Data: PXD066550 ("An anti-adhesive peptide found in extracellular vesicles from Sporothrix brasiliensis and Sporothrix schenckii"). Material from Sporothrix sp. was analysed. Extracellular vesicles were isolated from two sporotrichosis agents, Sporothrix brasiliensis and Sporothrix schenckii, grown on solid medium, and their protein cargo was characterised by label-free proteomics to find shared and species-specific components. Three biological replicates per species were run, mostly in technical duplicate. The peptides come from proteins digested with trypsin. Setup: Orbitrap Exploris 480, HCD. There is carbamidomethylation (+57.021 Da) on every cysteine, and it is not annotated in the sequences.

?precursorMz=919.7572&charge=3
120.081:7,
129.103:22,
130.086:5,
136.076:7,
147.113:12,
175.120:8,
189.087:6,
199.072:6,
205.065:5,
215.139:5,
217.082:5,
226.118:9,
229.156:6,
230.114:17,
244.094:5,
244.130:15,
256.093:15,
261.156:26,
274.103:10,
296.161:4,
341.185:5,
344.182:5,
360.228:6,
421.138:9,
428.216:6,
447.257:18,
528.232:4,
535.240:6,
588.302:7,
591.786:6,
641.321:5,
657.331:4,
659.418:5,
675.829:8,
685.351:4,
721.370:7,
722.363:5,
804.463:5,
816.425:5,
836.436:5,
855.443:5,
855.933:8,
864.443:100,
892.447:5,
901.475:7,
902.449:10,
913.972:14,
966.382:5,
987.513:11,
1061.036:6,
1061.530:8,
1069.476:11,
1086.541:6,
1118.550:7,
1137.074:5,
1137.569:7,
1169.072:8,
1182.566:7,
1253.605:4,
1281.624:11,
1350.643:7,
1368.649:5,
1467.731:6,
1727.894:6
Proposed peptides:
- DTGM(+15.99)TDM(+15.99)FVPCGGRPESIDLVSVNK [99%]
Precursor mass error: +1.5 ppm; Matched intensity: 62%; Cleavages seen: 13 of 24; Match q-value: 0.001; Observed mass: 2756.250 Da
Matched peaks:
120.081 → imm(F)
129.103 → y1-18
130.086 → y1-17
147.113 → y1
189.087 → a2
199.072 → b2-18
205.065 → internal GM(+15.99)
217.082 → b2
244.130 → y2-17
256.093 → b3-18
261.156 → y2
274.103 → b3
360.228 → y3
421.138 → b4
447.257 → y4
528.232 → internal PCGGR
659.418 → y6
855.443 → y16-18^2
855.933 → y16-17^2
864.443 → y16^2
913.972 → y17^2
987.513 → y18^2
1061.036 → y19^2
1061.530 → y19^2+i
1086.541 → y20-64^2
1118.550 → y20^2
1137.074 → y21-64^2
1137.569 → y21-64^2+i
1169.072 → y21^2
1727.894 → y16